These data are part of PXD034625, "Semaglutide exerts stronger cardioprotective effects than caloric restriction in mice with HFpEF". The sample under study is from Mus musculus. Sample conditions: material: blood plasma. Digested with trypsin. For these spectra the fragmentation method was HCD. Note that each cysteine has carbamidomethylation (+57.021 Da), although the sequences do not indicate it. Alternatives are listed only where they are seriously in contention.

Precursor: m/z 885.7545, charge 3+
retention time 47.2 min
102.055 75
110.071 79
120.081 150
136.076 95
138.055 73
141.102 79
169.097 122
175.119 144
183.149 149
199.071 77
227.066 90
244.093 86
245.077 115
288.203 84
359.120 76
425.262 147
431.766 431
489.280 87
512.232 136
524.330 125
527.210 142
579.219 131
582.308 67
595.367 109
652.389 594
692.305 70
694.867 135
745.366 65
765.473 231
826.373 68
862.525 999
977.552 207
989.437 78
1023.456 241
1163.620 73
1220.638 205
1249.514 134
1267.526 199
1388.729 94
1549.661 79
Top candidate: EDPAYLHYYDPAGGEDPLGAVHLR, confident, 99%
Intensity explained: 86%
Neutral mass: 2654.242 Da
Peak assignments: 102.055 -> a1+ | 110.071 -> imm. H | 136.076 -> imm. Y | 141.102 -> internal-PA-CO | 169.097 -> internal-PA | 175.119 -> y1+ | 227.066 -> b2-H2O+ | 244.093 -> internal-GGE | 245.077 -> b2+ | 288.203 -> y2+ | 359.120 -> internal-GGED | 425.262 -> y3+ | 431.766 -> y8++ | 489.280 -> y9++ | 524.330 -> y4+ | 527.210 -> internal-PAGGED | 579.219 -> internal-HYYD | 582.308 -> y11++ | 595.367 -> y5+ | 652.389 -> y6+ | 694.867 -> y14++ | 745.366 -> internal-PAYLHY | 765.473 -> y7+ | 826.373 -> b7+ | 862.525 -> y8+ | 977.552 -> y9+ | 989.437 -> b8+ | 1163.620 -> y11+ | 1220.638 -> y12+ | 1249.514 -> b10-H2O+ | 1267.526 -> b10+ | 1388.729 -> y14+ | 1549.661 -> b14+